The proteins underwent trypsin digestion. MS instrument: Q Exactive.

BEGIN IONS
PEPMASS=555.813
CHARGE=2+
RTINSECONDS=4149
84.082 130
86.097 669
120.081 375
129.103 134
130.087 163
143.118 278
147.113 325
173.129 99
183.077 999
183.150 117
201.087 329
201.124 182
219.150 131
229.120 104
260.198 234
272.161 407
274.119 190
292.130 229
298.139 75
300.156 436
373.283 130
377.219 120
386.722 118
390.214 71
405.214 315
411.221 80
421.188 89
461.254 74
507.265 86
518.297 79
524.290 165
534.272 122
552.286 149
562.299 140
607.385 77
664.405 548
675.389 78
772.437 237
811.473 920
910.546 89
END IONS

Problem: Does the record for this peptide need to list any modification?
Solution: Yes; acetylation on the N-terminus.

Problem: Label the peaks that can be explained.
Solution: {"y(1)": 147.113, "y(2)": 260.198, "y(3)": 373.283, "y(5)": 607.385, "y(6)": 664.405, "y(7)": 811.473, "y(8)": 910.546, "b(2)": 201.087, "b(3)": 300.156, "y(1)-18": 129.103, "y(1)-17": 130.087, "b(2)-18": 183.077, "a(3)": 272.161, "internal FGS-18": 274.119, "internal FGS": 292.130, "internal GSFL": 405.214, "imm(K-17)": 84.082, "imm(L/I)": 86.097, "imm(F)": 120.081}

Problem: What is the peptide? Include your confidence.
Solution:
* [Acetyl]-SAVFGSFLIK | 0.99